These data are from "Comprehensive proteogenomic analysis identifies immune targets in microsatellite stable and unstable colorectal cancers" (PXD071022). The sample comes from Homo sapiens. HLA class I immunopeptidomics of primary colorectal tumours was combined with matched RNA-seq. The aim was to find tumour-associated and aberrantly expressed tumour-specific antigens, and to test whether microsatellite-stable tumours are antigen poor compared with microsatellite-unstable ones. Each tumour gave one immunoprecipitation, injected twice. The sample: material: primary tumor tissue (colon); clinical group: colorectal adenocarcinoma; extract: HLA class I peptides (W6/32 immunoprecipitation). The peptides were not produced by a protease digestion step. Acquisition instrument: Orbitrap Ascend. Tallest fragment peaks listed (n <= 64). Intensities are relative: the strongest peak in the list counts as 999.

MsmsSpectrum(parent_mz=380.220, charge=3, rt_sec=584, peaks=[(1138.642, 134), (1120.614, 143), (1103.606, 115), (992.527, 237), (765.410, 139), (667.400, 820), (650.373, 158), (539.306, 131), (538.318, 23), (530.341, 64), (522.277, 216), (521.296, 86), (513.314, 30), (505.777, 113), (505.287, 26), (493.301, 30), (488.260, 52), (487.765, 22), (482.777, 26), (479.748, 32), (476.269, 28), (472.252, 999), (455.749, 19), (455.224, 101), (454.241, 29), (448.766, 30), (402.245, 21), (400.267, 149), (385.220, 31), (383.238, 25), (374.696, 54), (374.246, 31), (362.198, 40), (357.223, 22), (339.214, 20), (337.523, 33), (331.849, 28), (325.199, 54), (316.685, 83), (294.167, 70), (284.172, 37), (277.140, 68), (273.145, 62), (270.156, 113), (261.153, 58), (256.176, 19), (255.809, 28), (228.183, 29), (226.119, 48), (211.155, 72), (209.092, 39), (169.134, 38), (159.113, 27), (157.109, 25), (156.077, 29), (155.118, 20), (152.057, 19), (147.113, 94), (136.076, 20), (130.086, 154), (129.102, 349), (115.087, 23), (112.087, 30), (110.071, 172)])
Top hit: RVTDHRINK, probability 99%
Modified residues: none
Calculated monoisotopic mass: 1137.6367 Da
Bonds covered: 7 of 8
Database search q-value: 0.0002
Protein match: Peptide chain release factor 1-like, mitochondrial (MTRF1L, Q9UGC7)
Residues: 333-341
Protein's organism: Homo sapiens
Measured neutral mass: 1137.638 Da
Peak annotations: y1 147.113; y2 261.153; y4 530.341; y5 667.400; b2 256.176; b3 357.223; b4 472.252; b6 765.410; y1-H2O 129.102; y1-NH3 130.086; y4-NH3 513.314; y5-NH3 650.373; b3-H2O 339.214; b4-H2O 454.241; b4-NH3 455.224; b6-NH3++ 374.696; b8-H2O++ 487.765; b8-NH3++ 488.260; a2 228.183; p 1138.642; internal HR 294.167; internal HRIN 521.296; internal DHRI 522.277; immonium H 110.071; immonium R-NH3 112.087